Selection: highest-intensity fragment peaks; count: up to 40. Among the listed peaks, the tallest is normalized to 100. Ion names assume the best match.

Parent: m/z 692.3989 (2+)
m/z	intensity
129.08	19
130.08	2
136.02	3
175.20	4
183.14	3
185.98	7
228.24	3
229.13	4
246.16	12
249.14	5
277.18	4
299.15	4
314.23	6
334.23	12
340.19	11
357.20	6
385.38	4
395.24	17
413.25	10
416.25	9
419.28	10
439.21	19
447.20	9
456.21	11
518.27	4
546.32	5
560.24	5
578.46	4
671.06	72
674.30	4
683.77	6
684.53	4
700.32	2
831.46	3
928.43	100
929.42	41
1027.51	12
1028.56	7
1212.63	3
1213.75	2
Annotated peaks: [(175.20, "y1+"), (229.13, "b2+"), (340.19, "b3-NH3+"), (357.20, "b3+"), (416.25, "y7++"), (439.21, "b4-NH3+"), (447.20, "b8-H2O++"), (456.21, "b4+"), (578.46, "y10++"), (700.32, "y6+"), (831.46, "y7+"), (928.43, "y8+"), (929.42, "y8+ iso1"), (1027.51, "y9+"), (1028.56, "y9+ iso1"), (1212.63, "y11+"), (1213.75, "y11+ iso1")]
Match: K(carb)GKVPMNIVAQR
Confidence: moderate
Runners-up: KGK(carb)VPMNIVAQR, very weak
These differ only in where the modification sits.
Precursor neutral mass: 1382.783 Da

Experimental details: Enzyme used for proteolysis: trypsin. Spectra were recorded on Orbitrap Fusion using HCD fragmentation. Fragment tolerance: 0.5 m/z.